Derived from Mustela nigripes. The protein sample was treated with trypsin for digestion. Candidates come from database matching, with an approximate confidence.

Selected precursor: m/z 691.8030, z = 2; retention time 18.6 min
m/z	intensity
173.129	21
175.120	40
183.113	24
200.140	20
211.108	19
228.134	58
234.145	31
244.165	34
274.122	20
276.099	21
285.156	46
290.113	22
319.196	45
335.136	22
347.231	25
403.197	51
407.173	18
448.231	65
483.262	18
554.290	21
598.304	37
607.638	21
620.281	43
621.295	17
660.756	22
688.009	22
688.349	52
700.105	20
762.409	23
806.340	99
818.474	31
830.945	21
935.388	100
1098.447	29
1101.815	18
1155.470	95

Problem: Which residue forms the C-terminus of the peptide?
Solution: It is arginine (R).

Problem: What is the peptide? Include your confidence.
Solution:
1) LNGYEDAGDSWR (secure)

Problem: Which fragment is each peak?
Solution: 175.120 = y1; 200.140 = a2; 211.108 = b2-17; 228.134 = b2; 285.156 = b3; 335.136 = int(NGY); 448.231 = y3; 620.281 = y5; 806.340 = y7; 935.388 = b9; 1098.447 = y9; 1155.470 = y10

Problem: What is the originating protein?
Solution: Angiotensin-converting enzyme (ACE, A0A8U0S5N9, Mustela putorius), residues 822 to 833; number of other genes with the same peptide: 1.

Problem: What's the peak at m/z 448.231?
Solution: The signal at m/z 448.231 corresponds to y3, namely the last 3 residues (SWR), charge 1+.

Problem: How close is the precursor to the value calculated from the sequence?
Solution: The m/z calculates to 691.8022, so the error is +1.1 ppm.